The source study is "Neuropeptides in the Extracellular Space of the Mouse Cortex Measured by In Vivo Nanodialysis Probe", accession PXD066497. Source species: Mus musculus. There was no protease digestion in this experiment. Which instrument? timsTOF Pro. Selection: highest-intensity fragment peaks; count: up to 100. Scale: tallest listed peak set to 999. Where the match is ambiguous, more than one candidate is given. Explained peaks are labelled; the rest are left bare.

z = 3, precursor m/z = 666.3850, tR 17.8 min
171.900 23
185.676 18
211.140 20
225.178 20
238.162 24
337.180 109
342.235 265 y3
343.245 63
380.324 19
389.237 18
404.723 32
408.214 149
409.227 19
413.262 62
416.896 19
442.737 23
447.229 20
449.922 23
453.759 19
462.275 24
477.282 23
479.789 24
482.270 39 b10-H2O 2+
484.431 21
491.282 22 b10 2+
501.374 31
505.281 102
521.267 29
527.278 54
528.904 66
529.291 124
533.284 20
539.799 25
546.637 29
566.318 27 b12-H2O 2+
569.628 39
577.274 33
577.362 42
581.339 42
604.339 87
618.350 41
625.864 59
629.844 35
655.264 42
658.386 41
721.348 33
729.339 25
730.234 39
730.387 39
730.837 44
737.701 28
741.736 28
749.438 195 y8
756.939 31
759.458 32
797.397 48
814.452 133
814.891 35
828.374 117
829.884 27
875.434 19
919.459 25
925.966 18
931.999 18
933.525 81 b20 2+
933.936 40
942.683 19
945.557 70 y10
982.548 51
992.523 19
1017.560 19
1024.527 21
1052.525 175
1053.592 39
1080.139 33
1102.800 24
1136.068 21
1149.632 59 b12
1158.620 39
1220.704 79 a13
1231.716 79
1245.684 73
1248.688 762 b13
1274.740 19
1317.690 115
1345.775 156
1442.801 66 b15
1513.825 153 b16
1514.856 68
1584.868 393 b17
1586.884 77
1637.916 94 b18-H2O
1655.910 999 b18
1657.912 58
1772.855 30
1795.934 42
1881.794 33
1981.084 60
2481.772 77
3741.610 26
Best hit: ERKPAAGLSAAPVPPAAAPLL
Match probability: 90%
PTMs: none
Chemical formula: C91H153N25O25
Calculated mass: 1996.1469 Da
Precursor error: -6.9 ppm
Intensity explained: 46%
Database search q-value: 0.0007
From protein: Reticulon-4 (Rtn4, Q99P72)
Protein positions: 57-77
Protein's organism: Mus musculus
Residues the ladder does not order: E1-A10, P19-L20